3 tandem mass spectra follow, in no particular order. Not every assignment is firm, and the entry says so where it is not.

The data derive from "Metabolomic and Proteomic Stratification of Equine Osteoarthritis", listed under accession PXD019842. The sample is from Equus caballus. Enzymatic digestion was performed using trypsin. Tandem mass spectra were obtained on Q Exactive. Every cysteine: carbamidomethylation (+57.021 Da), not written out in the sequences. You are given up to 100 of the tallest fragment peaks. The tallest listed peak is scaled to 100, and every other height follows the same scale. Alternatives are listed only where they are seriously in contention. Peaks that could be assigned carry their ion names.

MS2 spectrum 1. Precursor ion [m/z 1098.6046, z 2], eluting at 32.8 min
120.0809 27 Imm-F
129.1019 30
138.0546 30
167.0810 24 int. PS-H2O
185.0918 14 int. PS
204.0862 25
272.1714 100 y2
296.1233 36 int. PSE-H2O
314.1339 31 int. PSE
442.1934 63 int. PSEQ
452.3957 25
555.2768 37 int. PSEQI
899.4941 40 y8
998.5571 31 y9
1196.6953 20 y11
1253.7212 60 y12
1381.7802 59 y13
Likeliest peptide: FLPSEQIQGVVVSAINLEPR
ID confidence: fairly high, 90%
Elemental formula: C99H162N26O30 | Monoisotopic mass: 2195.1950 Da | Source protein: Cartilage intermediate layer protein (CILP, F7C2J3)

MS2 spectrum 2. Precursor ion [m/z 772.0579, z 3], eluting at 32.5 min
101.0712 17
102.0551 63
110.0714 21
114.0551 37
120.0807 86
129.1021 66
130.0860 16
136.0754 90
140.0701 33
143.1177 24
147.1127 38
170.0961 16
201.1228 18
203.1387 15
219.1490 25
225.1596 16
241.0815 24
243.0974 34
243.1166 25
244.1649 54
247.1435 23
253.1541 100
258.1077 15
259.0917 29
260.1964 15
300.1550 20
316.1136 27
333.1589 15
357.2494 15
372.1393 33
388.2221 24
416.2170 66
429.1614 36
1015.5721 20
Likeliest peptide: unidentified

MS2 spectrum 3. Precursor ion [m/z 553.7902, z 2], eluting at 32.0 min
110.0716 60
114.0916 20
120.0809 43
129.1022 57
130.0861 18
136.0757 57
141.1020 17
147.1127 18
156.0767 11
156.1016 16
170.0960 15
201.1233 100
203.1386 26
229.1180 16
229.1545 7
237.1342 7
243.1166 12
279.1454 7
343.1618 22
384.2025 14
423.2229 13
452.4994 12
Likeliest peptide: no confident match